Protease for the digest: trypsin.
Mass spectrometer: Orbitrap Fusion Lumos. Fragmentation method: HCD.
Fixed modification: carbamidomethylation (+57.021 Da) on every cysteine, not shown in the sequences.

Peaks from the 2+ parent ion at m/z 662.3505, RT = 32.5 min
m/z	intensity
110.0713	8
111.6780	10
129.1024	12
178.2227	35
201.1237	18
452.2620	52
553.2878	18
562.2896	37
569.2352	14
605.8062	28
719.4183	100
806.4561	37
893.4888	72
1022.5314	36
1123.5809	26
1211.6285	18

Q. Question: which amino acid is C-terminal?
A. Lysine, K.

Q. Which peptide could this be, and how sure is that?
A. ISTESSPGLPAHK, 99%

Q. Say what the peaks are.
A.
imm H 110.0713
y1-H2O+ 129.1024
b2+ 201.1237
y4+ 452.2620
y11-H2O++ 553.2878
y11++ 562.2896
y12++ 605.8062
y7+ 719.4183
y8+ 806.4561
y9+ 893.4888
y10+ 1022.5314
y11+ 1123.5809

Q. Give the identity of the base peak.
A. The ion observed at m/z 719.4183 is y7+. It represents the last 7 residues (PGLPAHK), charge 1+.

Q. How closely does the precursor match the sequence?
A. Error in ppm: +2.6 (calculated m/z 662.3488).